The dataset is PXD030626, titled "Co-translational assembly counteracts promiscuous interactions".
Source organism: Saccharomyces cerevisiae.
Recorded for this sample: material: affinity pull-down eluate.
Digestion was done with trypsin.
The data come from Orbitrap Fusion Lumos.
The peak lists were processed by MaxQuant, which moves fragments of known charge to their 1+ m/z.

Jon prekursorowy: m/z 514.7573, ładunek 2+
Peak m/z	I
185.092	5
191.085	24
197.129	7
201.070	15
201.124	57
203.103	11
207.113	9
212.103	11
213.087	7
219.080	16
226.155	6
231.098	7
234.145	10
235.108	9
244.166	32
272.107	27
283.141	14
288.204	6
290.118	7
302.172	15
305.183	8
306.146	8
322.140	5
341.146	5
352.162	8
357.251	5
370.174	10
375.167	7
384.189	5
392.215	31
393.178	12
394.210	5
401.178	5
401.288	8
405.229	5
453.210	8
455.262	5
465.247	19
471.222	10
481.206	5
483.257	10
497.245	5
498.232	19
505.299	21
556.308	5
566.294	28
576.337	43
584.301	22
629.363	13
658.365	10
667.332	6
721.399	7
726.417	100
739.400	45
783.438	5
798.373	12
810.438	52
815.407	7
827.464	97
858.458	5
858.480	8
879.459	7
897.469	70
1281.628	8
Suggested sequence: MSAYAISASK (99%)
Modifications: none | Chemical formula: C44H73N11O15S | Precursor mass error: -0.8 ppm | Share of listed intensity explained: 37% | Bonds covered: 8 of 9 | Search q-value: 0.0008 | Source protein: Phosphoribosylaminoimidazole carboxylase (ADE2, P21264) | Protein's organism: Saccharomyces cerevisiae
Peak annotations:
  191.09 a2
  201.07 b2-H2O
  219.08 b2
  234.15 y2
  272.11 b3-H2O
  290.12 b3
  305.18 y3
  306.15 int(AYA)
  322.14 int(SAY)
  392.22 y4
  393.18 int(SAYA)
  505.30 y5
  576.34 y6
  739.40 y7
  810.44 y8
  879.46 y9-H2O
  897.47 y9